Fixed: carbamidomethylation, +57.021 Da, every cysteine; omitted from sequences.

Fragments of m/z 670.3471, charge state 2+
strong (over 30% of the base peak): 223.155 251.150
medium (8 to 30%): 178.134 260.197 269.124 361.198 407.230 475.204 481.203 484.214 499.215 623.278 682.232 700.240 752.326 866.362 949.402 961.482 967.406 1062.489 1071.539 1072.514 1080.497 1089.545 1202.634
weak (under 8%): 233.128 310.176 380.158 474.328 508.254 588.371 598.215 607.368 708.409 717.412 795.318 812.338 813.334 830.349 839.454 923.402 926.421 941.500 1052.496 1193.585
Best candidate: HIQEDENTLIK - very high
Formula: C57H94N16O21; Monoisotopic mass: 1338.6779 Da; Error: +1.3 ppm; Cleavages seen: 10 of 10; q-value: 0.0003; From protein: Complement C3 (LOC106569365, A0A1S3LZ12); Protein's organism: Salmo salar; Measured neutral mass: 1338.680 Da; Residues the ladder does not order: none
Fragment matches: a2 223.155; b2 251.150; y2 260.197; b3-H2O 361.198; y4 474.328; b8-H2O^2+ 475.204; b8^2+ 484.214; b4 508.254; y5 588.371; b5 623.278; y6 717.412; b6 752.326; b7 866.362; b8-H2O 949.402; y8 961.482; b8 967.406; a9 1052.496; b9-H2O 1062.489; y9-H2O 1071.539; y9-NH3 1072.514; b9 1080.497; y9 1089.545; b10 1193.585; y10 1202.634

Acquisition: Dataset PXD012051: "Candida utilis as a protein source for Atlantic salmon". The sample was obtained from Salmo salar. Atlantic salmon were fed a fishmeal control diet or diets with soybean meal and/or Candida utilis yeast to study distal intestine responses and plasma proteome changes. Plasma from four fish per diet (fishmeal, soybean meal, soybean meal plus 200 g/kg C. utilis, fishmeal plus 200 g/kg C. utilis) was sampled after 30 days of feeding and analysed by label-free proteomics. Plasma diluted to 40 µg protein, in-solution trypsin digestion, ZipTip C18 cleanup; nanoLC on 50 cm Acclaim PepMap C18 coupled to Q Exactive, DDA top-10 HCD, label-free MS1 quantification with MaxQuant. Experimental condition: material: blood plasma. Digestion of the proteins employed trypsin. Instrument: Q Exactive.